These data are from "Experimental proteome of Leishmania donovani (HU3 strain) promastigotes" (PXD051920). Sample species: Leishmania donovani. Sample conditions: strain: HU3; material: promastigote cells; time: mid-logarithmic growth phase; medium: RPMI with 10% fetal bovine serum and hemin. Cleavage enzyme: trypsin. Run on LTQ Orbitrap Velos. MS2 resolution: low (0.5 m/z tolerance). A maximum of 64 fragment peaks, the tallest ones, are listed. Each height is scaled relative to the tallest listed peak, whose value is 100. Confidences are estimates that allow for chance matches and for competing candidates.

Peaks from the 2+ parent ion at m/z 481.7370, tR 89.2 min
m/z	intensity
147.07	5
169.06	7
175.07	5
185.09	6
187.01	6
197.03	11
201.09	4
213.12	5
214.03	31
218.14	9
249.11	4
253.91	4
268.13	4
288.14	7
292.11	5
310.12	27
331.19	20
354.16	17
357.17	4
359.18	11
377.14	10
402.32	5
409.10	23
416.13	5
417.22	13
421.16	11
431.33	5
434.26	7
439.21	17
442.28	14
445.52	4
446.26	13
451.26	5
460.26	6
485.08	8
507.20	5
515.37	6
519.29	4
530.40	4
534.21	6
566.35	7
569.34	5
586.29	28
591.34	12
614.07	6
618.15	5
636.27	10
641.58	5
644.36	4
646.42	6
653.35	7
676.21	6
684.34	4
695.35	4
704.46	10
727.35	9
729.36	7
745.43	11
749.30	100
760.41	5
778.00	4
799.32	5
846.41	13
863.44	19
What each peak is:
- 147.07: y1
- 197.03: b2-17
- 214.03: b2
- 292.11: y2-18
- 310.12: y2
- 359.18: b3-18
- 377.14: b3
- 421.16: y3-18
- 439.21: y3
- 507.20: b4-17
- 586.29: y4
- 636.27: b5-17
- 653.35: b5
- 749.30: y5
- 799.32: b6-17
- 846.41: y6-17
- 863.44: y6
Best candidate: VNYFEYK (high)
Formula: C47H63N9O13 | Share of listed intensity explained: 48% | Cleavages seen: 6 of 6 | Precursor neutral mass: 961.459 Da